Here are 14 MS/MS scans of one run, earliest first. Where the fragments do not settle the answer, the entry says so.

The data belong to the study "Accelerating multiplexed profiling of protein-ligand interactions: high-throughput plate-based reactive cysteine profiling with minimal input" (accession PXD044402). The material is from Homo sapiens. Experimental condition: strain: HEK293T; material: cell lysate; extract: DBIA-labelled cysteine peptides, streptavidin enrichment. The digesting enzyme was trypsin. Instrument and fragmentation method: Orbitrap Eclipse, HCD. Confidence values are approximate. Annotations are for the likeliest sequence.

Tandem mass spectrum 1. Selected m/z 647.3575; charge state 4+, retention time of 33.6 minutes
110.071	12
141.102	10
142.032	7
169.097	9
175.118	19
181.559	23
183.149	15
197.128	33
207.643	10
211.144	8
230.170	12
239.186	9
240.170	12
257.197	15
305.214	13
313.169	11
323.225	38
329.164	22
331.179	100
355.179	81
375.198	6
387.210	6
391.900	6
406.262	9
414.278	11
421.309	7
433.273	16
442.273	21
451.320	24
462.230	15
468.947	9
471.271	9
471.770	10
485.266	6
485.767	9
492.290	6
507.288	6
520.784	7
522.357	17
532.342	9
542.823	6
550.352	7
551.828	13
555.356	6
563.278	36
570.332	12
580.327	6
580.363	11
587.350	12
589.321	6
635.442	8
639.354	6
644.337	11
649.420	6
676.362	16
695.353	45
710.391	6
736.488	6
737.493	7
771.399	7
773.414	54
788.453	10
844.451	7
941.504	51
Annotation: no ion series assigned
Proposed sequence: unassigned

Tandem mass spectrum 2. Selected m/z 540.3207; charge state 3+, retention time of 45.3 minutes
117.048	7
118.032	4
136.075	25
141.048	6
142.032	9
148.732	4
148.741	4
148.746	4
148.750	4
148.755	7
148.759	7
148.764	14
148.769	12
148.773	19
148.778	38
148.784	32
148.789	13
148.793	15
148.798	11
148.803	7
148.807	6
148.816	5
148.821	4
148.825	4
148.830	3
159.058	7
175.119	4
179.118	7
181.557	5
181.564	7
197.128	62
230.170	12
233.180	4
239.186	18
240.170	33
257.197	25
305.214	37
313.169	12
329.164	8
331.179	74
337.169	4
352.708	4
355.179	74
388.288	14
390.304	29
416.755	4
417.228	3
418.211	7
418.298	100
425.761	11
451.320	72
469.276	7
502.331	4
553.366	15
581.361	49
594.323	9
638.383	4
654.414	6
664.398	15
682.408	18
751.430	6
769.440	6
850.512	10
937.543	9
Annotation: no ion series assigned
Proposed sequence: not identified

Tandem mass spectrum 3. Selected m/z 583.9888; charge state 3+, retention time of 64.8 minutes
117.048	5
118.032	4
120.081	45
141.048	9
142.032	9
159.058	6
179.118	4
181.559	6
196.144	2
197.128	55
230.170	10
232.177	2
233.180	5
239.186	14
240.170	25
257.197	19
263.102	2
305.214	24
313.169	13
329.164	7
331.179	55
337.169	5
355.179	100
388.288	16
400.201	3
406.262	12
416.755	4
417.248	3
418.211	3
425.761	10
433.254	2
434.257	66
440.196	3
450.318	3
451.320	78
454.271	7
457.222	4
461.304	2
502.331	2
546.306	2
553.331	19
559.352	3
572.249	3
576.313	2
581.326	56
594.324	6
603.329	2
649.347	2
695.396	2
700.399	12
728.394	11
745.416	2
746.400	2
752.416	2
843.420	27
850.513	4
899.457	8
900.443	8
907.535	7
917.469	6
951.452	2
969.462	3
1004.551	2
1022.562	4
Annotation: no ion series assigned
Proposed sequence: no peptide assigned

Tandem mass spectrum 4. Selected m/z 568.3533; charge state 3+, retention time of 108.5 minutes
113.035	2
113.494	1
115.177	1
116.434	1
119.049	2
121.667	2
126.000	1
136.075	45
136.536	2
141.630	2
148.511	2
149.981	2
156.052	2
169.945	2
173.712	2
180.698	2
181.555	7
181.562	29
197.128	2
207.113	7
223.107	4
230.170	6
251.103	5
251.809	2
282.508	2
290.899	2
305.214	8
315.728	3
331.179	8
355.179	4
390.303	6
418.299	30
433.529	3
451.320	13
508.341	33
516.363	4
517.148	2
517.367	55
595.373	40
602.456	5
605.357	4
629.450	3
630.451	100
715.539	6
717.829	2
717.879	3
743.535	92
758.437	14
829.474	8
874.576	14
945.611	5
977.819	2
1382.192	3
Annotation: 136.075 immonium Y | 223.107 internal-YS-CO | 251.103 internal-YS | 305.214 intact tag | 390.303 a1 | 418.299 b1 | 451.320 y1 | 508.341 y2 | 517.367 b2 | 595.373 y3 | 602.456 a3 | 630.451 b3 | 715.539 a4 | 743.535 b4 | 758.437 y4 | 829.474 y5 | 874.576 b5 | 945.611 b6
Proposed sequence: [TMTpro]-IVLLMAYSGK[TMTpro] (confidence 0.99)
Mass error: +1.9 ppm | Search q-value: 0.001

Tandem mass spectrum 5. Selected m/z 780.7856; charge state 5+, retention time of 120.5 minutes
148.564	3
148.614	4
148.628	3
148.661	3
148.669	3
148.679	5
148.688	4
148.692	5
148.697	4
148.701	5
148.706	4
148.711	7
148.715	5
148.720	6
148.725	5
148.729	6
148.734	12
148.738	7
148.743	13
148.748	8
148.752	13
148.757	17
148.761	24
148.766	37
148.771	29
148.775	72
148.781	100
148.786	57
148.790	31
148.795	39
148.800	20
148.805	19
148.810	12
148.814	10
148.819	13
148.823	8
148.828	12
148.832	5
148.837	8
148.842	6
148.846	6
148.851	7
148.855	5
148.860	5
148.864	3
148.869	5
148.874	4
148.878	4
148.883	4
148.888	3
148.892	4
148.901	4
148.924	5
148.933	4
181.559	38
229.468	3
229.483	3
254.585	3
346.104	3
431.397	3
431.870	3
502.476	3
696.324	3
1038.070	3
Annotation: no ion series assigned
Proposed sequence: unknown

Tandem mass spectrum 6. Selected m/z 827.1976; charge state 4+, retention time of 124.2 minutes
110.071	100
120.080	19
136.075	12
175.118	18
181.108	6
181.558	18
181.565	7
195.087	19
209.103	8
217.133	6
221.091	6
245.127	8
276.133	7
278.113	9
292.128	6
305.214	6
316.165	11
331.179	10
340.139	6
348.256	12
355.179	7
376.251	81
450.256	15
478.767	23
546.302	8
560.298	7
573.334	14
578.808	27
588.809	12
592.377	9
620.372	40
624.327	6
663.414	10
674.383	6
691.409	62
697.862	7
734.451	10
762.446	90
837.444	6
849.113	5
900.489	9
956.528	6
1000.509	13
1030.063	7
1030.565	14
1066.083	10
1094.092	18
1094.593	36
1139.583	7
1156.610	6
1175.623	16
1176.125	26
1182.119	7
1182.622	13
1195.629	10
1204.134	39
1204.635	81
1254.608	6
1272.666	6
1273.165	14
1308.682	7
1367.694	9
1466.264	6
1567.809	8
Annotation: 110.071 immonium H | 120.080 immonium F | 136.075 immonium Y | 175.118 y1 | 181.108 internal-AH-CO | 195.087 internal-HG | 209.103 internal-AH | 221.091 internal-GY | 245.127 y2-NH3 | 276.133 internal-GAF | 278.113 internal-GYG | 292.128 internal-YGA | 305.214 intact tag | 316.165 internal-PFA | 348.256 a1 | 376.251 b1 | 450.256 b6²⁺ | 478.767 b7²⁺ | 560.298 b8²⁺ | 573.334 y5 | 578.808 y9²⁺ | 588.809 b9²⁺ | 592.377 a3 | 620.372 b3 | 624.327 b10²⁺ | 663.414 a4 | 674.383 y6 | 691.409 b4 | 697.862 b11²⁺ | 734.451 a5 | 762.446 b5 | 837.444 y7 | 956.528 b7 | 1000.509 y8 | 1030.063 y17²⁺ | 1030.565 y17²⁺+i | 1094.092 y19²⁺ | 1094.593 y19²⁺+i | 1139.583 y9-NH3 | 1156.610 y9 | 1175.623 y20²⁺ | 1176.125 y20²⁺+i | 1195.629 y21-NH3²⁺ | 1204.134 y21²⁺ | 1204.635 y21²⁺+i | 1254.608 y10-NH3 | 1272.666 y22²⁺ | 1273.165 y22²⁺+i | 1367.694 y11-NH3 | 1466.264 b24²⁺ | 1567.809 y13-NH3
Proposed sequence: [TMTpro]-APFAAHGYGAFLTLSILDRYYTPTISR (confidence 0.99)
Mass error: +1.3 ppm | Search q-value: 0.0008

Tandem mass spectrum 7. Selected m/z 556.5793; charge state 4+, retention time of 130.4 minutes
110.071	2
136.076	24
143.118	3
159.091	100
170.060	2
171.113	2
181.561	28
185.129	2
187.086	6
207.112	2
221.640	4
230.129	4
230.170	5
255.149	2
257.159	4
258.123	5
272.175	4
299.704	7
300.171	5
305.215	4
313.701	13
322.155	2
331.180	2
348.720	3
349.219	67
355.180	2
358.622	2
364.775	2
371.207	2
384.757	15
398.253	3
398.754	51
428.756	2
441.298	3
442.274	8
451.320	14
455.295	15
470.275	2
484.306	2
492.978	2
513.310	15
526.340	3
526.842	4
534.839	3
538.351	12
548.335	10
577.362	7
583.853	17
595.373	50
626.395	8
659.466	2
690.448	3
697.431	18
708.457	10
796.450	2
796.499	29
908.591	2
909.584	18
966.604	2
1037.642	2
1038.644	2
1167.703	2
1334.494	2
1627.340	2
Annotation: 110.071 immonium H | 136.076 immonium Y | 143.118 internal-AV-CO | 159.091 immonium W | 171.113 internal-AV | 185.129 internal-AI | 221.640 b1²⁺ | 230.129 internal-WA-CO | 257.159 b2²⁺ | 258.123 internal-WA | 272.175 internal-IW-CO | 300.171 internal-IW | 305.215 intact tag | 313.701 b3²⁺ | 349.219 b4²⁺ | 371.207 internal-IWA | 398.754 b5²⁺ | 442.274 b1 | 451.320 y1 | 455.295 b6²⁺ | 470.275 internal-AVIW | 513.310 b2 | 538.351 y2 | 548.335 b7²⁺ | 577.362 y3-H2O | 583.853 b8²⁺ | 595.373 y3 | 626.395 b3 | 690.448 y4-H2O | 697.431 b4 | 708.457 y4 | 796.499 b5 | 909.584 b6
Proposed sequence: [TMTpro]-HAIAVIWAYWLGSK[TMTpro] (confidence 0.99)
Mass error: +0.9 ppm | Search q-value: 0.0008

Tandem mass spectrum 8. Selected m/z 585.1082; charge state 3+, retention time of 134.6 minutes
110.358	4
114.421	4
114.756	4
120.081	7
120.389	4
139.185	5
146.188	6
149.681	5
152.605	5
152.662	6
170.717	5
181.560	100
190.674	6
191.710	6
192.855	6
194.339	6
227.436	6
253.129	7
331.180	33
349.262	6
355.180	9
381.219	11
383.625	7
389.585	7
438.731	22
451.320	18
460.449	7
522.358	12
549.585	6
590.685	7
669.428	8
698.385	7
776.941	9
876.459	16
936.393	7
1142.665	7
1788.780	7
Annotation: no ion series assigned
Proposed sequence: not identified

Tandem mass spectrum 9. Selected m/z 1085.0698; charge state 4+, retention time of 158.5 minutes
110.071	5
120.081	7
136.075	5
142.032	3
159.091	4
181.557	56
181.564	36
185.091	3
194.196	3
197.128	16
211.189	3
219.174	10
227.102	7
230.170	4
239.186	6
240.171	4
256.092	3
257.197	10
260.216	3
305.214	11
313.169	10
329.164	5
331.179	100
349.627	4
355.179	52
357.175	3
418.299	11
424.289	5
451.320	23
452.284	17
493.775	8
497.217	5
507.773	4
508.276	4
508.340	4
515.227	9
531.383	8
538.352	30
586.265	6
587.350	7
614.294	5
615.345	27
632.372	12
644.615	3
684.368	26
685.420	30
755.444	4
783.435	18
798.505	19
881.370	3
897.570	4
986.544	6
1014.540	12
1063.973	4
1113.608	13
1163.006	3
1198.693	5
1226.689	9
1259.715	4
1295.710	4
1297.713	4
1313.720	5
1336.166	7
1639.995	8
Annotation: no ion series assigned
Proposed sequence: unassigned

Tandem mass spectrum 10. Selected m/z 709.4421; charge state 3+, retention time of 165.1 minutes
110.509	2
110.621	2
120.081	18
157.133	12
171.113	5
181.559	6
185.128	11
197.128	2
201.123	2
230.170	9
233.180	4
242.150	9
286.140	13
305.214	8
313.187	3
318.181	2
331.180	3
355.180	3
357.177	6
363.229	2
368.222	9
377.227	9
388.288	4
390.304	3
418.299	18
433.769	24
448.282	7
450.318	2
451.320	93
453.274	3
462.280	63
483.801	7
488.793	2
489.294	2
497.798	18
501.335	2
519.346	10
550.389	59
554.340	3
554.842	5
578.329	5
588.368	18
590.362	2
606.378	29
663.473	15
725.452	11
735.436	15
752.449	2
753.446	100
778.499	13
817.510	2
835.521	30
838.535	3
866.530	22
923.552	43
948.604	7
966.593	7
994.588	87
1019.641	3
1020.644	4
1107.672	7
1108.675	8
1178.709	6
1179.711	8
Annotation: 120.081 immonium F | 157.133 internal-AI-CO | 171.113 internal-IG | 185.128 internal-AI | 242.150 internal-IGA | 286.140 internal-IGD | 305.214 intact tag | 313.187 internal-GAIA | 318.181 internal-FIG | 357.177 internal-AIGD | 390.304 a1 | 418.299 b1 | 451.320 y1 | 501.335 b2-H2O | 519.346 b2 | 550.389 y2 | 588.368 b3-H2O | 606.378 b3 | 663.473 y3 | 725.452 a4 | 735.436 b4-H2O | 753.446 b4 | 778.499 y4 | 817.510 y5-H2O | 835.521 y5 | 838.535 a5 | 866.530 b5 | 923.552 b6 | 948.604 y6 | 966.593 a7 | 994.588 b7 | 1019.641 y7 | 1020.644 y7+i | 1107.672 b8 | 1108.675 b8+i | 1178.709 b9 | 1179.711 b9+i
Proposed sequence: [TMTpro]-LTSFIGAIAIGDLVK[TMTpro] (confidence 0.99)
Mass error: +1.7 ppm | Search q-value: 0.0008

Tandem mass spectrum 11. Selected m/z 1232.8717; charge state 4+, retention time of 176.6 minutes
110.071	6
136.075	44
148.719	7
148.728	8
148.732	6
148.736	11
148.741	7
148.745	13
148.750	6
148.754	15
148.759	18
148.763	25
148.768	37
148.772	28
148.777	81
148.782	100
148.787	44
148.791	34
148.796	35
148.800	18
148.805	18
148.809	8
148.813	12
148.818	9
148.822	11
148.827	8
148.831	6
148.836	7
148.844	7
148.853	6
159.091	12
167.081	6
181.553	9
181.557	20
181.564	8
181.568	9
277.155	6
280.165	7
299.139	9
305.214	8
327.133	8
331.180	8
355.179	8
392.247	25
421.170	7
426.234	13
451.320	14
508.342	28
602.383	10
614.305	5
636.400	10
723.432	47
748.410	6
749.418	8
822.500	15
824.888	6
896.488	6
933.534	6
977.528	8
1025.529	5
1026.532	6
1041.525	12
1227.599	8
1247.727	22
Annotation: 110.071 immonium H | 136.075 immonium Y | 159.091 immonium W | 305.214 intact tag | 392.247 b1 | 421.170 internal-YQE | 426.234 internal-QPSL | 451.320 y1 | 508.342 y2 | 602.383 b3 | 636.400 y3 | 723.432 y4 | 749.418 b4 | 822.500 y5 | 933.534 y6-NH3 | 977.528 b6-CH4SO | 1041.525 b6 | 1227.599 b7 | 1247.727 y9
Proposed sequence: [TMTpro]-SPLM[Oxidation]YEWYQEYYVGAAHGLAGIYYYLMQPSLQVSQGK[TMTpro] (confidence 0.90)
Mass error: +1.0 ppm | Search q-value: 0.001

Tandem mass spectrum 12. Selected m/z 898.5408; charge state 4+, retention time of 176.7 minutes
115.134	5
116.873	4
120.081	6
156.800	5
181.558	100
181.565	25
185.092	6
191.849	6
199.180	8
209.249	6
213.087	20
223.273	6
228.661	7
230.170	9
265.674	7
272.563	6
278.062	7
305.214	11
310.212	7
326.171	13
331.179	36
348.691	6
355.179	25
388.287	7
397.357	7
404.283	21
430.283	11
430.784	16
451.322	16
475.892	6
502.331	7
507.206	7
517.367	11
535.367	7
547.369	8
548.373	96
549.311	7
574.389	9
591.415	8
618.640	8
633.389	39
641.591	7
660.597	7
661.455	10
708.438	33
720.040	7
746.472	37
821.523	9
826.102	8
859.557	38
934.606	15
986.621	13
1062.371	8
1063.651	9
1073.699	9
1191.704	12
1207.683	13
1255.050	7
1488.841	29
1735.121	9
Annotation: 305.214 intact tag | 326.171 internal-PDL | 451.322 y1 | 548.373 y2 | 633.389 b4 | 661.455 y3 | 746.472 b5 | 859.557 b6 | 986.621 y6
Proposed sequence: [TMTpro]-ATVGILITTIASK[TMTpro]GELQNWPDLLPK[TMTpro] (confidence 0.90)
Mass error: +2.0 ppm | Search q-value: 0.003

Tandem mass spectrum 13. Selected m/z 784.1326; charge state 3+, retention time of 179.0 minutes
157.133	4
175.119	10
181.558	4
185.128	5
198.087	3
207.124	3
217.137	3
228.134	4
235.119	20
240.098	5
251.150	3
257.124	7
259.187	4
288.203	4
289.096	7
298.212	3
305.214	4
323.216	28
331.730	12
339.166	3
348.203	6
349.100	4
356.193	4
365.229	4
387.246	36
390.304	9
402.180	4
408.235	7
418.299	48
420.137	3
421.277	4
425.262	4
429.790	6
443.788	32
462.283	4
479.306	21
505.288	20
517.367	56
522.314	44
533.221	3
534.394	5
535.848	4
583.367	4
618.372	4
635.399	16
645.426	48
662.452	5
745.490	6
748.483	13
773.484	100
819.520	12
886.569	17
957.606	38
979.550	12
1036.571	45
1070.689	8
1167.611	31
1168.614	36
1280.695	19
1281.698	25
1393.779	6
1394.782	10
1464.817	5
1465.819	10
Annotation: 157.133 internal-IA-CO | 175.119 y1 | 185.128 internal-IA | 207.124 internal-PH-CO | 228.134 internal-VQ | 235.119 internal-PH | 251.150 internal-HL | 257.124 internal-QQ | 288.203 y2 | 289.096 internal-GC[Carbamidomethyl]A | 298.212 internal-IAI | 305.214 intact tag | 348.203 internal-LPH | 349.100 internal-MGC[Carbamidomethyl] | 356.193 internal-VQQ | 390.304 a1 | 402.180 internal-GC[Carbamidomethyl]AI | 408.235 y3-NH3 | 418.299 b1 | 420.137 internal-MGC[Carbamidomethyl]A | 425.262 y3 | 505.288 y4-NH3 | 517.367 b2 | 522.314 y4 | 618.372 y5-NH3 | 635.399 y5 | 645.426 b3 | 745.490 a4 | 748.483 y6 | 773.484 b4 | 819.520 y7 | 886.569 b5 | 957.606 b6 | 979.550 y8 | 1036.571 y9 | 1070.689 b7 | 1167.611 y10 | 1168.614 y10+i | 1280.695 y11 | 1281.698 y11+i | 1393.779 y12 | 1394.782 y12+i | 1464.817 y13
Proposed sequence: [TMTpro]-IVQQIAILMGC[Carbamidomethyl]AILPHLR (confidence 0.99)
Mass error: +2.0 ppm | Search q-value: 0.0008

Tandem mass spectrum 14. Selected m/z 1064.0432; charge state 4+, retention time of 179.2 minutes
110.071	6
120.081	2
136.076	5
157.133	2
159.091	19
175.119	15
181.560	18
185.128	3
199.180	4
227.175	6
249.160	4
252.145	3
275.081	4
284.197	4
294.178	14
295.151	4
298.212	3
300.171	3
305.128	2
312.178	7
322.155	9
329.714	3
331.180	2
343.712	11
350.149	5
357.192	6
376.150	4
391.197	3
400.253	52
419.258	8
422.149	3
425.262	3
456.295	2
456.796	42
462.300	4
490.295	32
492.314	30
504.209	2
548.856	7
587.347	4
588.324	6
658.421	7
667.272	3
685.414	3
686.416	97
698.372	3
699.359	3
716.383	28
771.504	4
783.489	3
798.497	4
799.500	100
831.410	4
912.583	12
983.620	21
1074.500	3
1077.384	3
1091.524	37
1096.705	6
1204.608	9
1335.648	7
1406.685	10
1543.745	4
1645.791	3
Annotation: 110.071 immonium H | 120.081 immonium F | 136.076 immonium Y | 157.133 internal-LA-CO | 159.091 immonium W | 175.119 y1 | 185.128 internal-LA | 199.180 internal-LL-CO | 227.175 internal-LL | 275.081 internal-NC[Carbamidomethyl] | 284.197 internal-LLG | 295.151 y2-NH3 | 298.212 internal-LLA | 300.171 internal-IW | 312.178 y2 | 322.155 internal-WY-CO | 350.149 internal-WY | 357.192 internal-GIW | 376.150 internal-PYD | 391.197 internal-YIN | 419.258 b1 | 422.149 internal-NC[Carbamidomethyl]F | 425.262 y3 | 462.300 a2 | 490.295 b2 | 504.209 internal-PYDQ | 587.347 b3 | 588.324 y4 | 658.421 a4 | 667.272 internal-PYDQY | 686.416 b4 | 699.359 y5-NH3 | 716.383 y5 | 771.504 a5 | 799.500 b5 | 831.410 y6 | 912.583 b6 | 983.620 b7 | 1074.500 y8-NH3 | 1091.524 y8 | 1096.705 b8 | 1204.608 y9 | 1335.648 y10 | 1406.685 y11 | 1543.745 y12
Proposed sequence: [TMTpro]-NAPVLLALLGIWYINC[Carbamidomethyl]FGC[Carbamidomethyl]ETHAMLPYDQYLHR (confidence 0.99)
Mass error: +1.2 ppm | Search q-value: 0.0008